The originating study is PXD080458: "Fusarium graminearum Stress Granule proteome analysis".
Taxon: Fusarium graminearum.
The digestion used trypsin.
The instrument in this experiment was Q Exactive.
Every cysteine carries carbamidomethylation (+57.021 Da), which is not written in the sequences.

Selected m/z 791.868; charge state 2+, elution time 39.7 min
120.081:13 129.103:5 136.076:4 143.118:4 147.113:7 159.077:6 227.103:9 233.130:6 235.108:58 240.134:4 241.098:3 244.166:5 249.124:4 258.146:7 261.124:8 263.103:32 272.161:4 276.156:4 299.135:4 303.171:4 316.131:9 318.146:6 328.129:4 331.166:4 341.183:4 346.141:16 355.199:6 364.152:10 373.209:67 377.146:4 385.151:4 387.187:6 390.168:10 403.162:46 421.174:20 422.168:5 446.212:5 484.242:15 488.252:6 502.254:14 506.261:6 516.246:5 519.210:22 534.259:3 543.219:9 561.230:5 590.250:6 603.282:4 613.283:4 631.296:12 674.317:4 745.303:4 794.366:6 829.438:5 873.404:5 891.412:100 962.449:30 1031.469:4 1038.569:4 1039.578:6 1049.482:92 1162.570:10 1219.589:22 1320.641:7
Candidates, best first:
1. DFTGISAPYEEPEK (confidence 99%)
Modified residues: none | Molecular formula: C71H103N15O26 | Calculated mass: 1581.7199 Da | Explained intensity: 87% | Backbone bonds with an ion: 12 of 13 | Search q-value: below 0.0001
Identified fragments: y1 = 147.113; y2 = 276.156; y3 = 373.209; y4 = 502.254; y5 = 631.296; y6 = 794.366; y7 = 891.412; y7++ = 446.212; y8 = 962.449; y9 = 1049.482; y10 = 1162.570; y11 = 1219.589; y12 = 1320.641; b2 = 263.103; b3 = 364.152; b4 = 421.174; b5 = 534.259; y1-H2O = 129.103; y2-H2O = 258.146; y3-H2O = 355.199; y4-H2O = 484.242; y5-H2O = 613.283; y7-H2O = 873.404; y9-H2O = 1031.469; b3-H2O = 346.141; b4-H2O = 403.162; b5-H2O = 516.246; b6-H2O = 603.282; b7-H2O = 674.317; a2 = 235.108; a5 = 506.261; int TG = 159.077; int EP = 227.103; int PY-CO = 233.130; int FT = 249.124; int PY = 261.124; int TGI = 272.161; int PYE = 390.168; int PYEE = 519.210; int PYEEPE = 745.303; Imm-F = 120.081; Imm-Y = 136.076